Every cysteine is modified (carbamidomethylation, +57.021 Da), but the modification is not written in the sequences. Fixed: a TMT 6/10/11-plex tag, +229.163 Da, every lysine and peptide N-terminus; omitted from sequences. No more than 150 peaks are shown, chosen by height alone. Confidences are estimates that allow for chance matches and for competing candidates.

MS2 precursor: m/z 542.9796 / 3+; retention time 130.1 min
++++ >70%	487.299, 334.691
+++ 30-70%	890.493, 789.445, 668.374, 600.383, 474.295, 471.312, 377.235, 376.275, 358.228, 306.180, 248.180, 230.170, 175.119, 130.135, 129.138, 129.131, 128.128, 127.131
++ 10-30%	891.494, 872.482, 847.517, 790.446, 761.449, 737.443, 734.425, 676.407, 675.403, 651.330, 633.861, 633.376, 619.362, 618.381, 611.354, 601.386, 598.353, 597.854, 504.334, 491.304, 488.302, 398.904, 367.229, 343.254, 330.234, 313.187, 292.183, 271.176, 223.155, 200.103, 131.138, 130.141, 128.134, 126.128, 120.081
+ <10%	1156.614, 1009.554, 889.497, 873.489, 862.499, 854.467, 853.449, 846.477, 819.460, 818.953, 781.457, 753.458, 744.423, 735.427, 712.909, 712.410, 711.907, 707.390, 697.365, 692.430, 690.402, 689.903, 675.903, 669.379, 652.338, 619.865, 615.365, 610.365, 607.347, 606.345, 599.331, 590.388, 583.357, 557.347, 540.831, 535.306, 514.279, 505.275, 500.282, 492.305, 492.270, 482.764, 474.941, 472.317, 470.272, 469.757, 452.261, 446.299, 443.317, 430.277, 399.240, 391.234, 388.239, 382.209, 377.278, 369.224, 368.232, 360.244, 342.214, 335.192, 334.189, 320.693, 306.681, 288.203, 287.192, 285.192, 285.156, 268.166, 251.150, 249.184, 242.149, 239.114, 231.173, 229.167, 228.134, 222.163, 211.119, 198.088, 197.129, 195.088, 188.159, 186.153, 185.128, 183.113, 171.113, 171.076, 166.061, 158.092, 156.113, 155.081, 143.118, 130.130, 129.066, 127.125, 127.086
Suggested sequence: QIFGNTHIGAALR (99%)
Mods: only the fixed ones
Error: -2.1 ppm
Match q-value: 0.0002
Protein: Collagen alpha-6(VI) chain (COL6A6, A6NMZ7)
Protein's organism: Homo sapiens
Precursor neutral mass: 1625.917 Da
Residues the ladder does not order: none
Matched peaks: 175.119 y1, 288.203 y2, 430.277 y4, 487.299 y5, 600.383 y6, 737.443 y7, 369.224 y7(2+), 1009.554 y10, 505.275 y10(2+), 1156.614 y11, 358.228 b1, 471.312 b2, 618.381 b3, 675.403 b4, 789.445 b5, 890.493 b6, 514.279 b7(2+), 599.331 b9(2+), 158.092 y1-17, 271.176 y2-17, 342.214 y3-17, 470.272 y5-17, 583.357 y6-17, 292.183 y6-17(2+), 872.482 b6-18, 330.234 a1, 443.317 a2, 590.388 a3, 761.449 a5, 862.499 a6, 200.103 int GAA, 242.149 int IGA, 313.187 int IGAA, 120.081 imm. F, 230.170 tag ion, 126.128 reporter ion, 127.125 reporter ion, 127.131 reporter ion, 128.128 reporter ion, 128.134 reporter ion, 129.131 reporter ion, 129.138 reporter ion, 130.130 reporter ion, 130.135 reporter ion, 130.141 reporter ion, 131.138 reporter ion, 231.173 tag ion M+1, 472.317 b2 M+1, 488.302 y5 M+1, 601.386 y6 M+1, 676.407 b4 M+1, 790.446 b5 M+1, 873.489 b6-18 M+1, 891.494 b6 M+1

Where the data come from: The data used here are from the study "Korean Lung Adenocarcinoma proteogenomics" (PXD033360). The sample analysed here came from Homo sapiens. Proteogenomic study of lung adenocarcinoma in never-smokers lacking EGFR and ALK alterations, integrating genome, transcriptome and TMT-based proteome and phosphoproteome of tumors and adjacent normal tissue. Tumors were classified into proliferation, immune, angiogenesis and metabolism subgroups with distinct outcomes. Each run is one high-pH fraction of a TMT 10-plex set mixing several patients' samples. Proteolysis was carried out with trypsin. Instrument = Q Exactive; fragmentation = HCD.